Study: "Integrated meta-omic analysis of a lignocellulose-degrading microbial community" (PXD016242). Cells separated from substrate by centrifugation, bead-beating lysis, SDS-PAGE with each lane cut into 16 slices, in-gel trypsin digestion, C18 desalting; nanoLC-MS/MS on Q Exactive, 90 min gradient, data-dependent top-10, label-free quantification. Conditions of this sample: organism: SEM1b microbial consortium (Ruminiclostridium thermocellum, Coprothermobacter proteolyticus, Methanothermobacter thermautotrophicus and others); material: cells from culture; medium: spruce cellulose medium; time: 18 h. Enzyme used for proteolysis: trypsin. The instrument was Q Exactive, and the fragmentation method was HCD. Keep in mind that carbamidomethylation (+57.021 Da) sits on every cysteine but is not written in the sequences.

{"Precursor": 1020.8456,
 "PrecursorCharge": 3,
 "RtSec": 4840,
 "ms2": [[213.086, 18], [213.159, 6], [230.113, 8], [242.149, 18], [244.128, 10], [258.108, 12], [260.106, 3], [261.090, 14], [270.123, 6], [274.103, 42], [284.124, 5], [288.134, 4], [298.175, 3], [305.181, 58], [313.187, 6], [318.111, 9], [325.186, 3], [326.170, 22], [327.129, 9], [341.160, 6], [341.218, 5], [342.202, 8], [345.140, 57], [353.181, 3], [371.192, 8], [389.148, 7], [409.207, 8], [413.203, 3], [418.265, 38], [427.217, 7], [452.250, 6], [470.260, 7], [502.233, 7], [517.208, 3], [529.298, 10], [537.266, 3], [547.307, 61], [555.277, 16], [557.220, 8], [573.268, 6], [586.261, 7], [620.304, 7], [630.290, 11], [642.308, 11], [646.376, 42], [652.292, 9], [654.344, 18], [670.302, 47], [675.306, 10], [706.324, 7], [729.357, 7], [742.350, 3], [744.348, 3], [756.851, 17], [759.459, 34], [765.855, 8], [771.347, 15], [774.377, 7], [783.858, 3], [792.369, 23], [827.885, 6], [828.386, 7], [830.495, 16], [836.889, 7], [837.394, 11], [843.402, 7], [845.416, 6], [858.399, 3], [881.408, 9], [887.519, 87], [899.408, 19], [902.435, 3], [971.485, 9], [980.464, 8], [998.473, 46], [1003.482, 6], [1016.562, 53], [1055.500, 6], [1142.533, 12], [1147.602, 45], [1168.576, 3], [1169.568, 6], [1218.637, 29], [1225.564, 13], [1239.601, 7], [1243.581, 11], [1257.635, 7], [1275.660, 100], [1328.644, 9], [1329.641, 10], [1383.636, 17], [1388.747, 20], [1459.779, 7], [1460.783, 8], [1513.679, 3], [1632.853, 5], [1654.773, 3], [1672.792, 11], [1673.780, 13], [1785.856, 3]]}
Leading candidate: SGEAPDITQVGSTWTAAIGAMEGALVELTGK
Posterior probability: 99%
Alternatives: none
Molecular formula: C132H214N34O47S
Monoisotopic mass: 3059.5121 Da
Error: +0.9 ppm
Explained intensity: 78%
Source protein: Extracellular solute-binding protein family 1 (Cthe_1020, A3DE73)
Location: 103-133
Taxon: Acetivibrio thermocellus
Neutral mass: 3059.515 Da
Cleavage: one end was not made by the enzyme
Residues the ladder does not order: S1-E3, P5-D6, W14-A16, T29-K31
Fragment annotation: 213.086: int(PD), 213.159: int(LV), 230.113: int(TQ), 242.149: int(AIG), 244.128: int(VGS), 258.108: int(GEA), 260.106: int(GAM), 261.090: int(ME), 270.123: int(TW-H2O), 274.103: b3, 284.124: int(APD), 288.134: int(TW), 305.181: y3, 313.187: int(AAIG), 318.111: int(MEG), 326.170: int(PDI), 327.129: b4-H2O, 341.218: int(GALV), 342.202: int(LVE), 345.140: b4, 371.192: int(EGAL), 389.148: int(GAME), 418.265: y4, 427.217: int(PDIT), 529.298: y5-H2O, 547.307: y5, 555.277: int(PDITQ), 557.220: b6, 642.308: a7, 646.376: y6, 652.292: b7-H2O, 654.344: int(PDITQV), 670.302: b7, 759.459: y7, 771.347: b8, 830.495: y8, 887.519: y9, 899.408: b9, 980.464: b10-H2O, 998.473: b10, 1016.562: y10, 1055.500: b11, 1142.533: b12, 1147.602: y11, 1218.637: y12, 1225.564: b13-H2O, 1243.581: b13, 1275.660: y13, 1388.747: y14, 1459.779: y15, 1460.783: y15 isotope, 1513.679: b15-NH3, 1654.773: b17-H2O, 1672.792: b17, 1785.856: b18